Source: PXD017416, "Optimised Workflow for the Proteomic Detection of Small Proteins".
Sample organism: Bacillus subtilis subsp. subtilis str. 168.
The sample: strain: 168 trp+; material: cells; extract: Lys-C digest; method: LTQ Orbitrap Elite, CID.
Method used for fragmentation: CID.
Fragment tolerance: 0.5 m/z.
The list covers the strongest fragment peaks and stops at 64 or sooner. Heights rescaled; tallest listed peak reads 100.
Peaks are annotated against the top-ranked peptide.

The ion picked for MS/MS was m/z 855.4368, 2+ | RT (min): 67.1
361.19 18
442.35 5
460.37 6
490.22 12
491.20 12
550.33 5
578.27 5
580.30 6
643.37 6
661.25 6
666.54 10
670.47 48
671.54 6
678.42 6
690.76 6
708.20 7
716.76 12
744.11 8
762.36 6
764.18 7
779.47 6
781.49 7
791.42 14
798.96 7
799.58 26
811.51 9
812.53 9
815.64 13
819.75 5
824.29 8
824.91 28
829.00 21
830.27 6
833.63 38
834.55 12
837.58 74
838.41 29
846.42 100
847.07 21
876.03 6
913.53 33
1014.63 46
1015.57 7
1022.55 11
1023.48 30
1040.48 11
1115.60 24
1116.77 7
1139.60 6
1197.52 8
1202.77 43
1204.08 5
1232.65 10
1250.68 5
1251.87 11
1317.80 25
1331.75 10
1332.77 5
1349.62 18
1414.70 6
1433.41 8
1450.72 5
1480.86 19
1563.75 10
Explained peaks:
y3 +TIK: 361.19
y4 +V: 460.37
y6 +PI: 670.47
y7 +E: 799.58
y8 +N: 913.53
y9 +T: 1014.63
y10 +T: 1115.60
y11 +S: 1202.77
y12 +D: 1317.80
y13 +Y: 1480.86
y14++ +T: 791.42
b9: 1040.48
b11 +PI: 1250.68
b12 +V: 1349.62
b13 +T: 1450.72
b14 +I: 1563.75
y4-H2O: 442.35
y7-H2O: 781.49
b4-H2O: 490.22
b4-NH3: 491.20
b5-NH3: 578.27
b6-H2O: 678.42
b7-H2O: 779.47
b9-H2O: 1022.55
b9-NH3: 1023.48
b11-H2O: 1232.65
b12-H2O: 1331.75
precursor-H2O++: 846.42
y6 M+1: 671.54
y9 M+1: 1015.57
y10 M+1: 1116.77
ID: QTYDSTTNEPIVTIK
ID confidence: 99%
PTMs: none
Elemental formula: C74H120N18O28
Precursor mass error: +4.2 ppm
Share of listed intensity explained: 59%
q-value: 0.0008
Source protein: Protein translocase subunit SecDF (secDF, O32047)
Location: 136-150
Taxon: Bacillus subtilis
Precursor neutral mass: 1708.859 Da
Residues whose order the peaks leave open: P10-I11